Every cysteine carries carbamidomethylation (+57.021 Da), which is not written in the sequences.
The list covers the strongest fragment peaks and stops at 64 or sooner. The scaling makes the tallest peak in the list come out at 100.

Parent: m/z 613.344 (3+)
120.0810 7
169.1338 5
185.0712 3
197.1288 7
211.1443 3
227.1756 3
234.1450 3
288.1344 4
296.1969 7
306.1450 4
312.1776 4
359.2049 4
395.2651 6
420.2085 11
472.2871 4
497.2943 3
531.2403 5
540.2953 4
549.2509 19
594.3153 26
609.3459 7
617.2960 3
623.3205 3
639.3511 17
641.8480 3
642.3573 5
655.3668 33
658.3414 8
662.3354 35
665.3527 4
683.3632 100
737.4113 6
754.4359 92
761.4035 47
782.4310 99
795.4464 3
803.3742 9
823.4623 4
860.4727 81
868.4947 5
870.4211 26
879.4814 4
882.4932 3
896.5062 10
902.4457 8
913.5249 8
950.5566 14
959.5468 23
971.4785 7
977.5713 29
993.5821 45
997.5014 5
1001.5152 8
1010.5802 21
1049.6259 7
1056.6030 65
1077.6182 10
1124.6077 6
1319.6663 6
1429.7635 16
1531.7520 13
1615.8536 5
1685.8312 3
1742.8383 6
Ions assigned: 234.1450 is y2; 420.2085 is y4; 549.2509 is y5; 662.3354 is y6; 761.4035 is y7; 860.4727 is y8; 959.5468 is y9; 1056.6030 is y10; 683.3632 is b6; 782.4310 is b7; 879.4814 is b8; 1077.6182 is b10; 531.2403 is y5-H2O; 655.3668 is y13-H2O²⁺; 594.3153 is b5-H2O; 665.3527 is b6-H2O; 754.4359 is a7; 1049.6259 is a10; 169.1338 is int. VP-CO; 197.1288 is int. VP; 296.1969 is int. VPV; 395.2651 is int. VPVV
Interpretation: RWPATAVPVVVIEGESK (99%)
Modified residues: none
Molecular formula: C84H136N22O24
Backbone bonds with an ion: 9 of 16
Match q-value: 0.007
From protein: Exostosin-1 (EXT1, Q16394)
Protein's organism: Homo sapiens
Residues the ladder does not order: R1-A6, G14-E15, S16-K17

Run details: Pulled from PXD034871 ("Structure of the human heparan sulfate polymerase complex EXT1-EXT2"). Source organism: Homo sapiens. Proteolysis: trypsin. Measured on Q Exactive.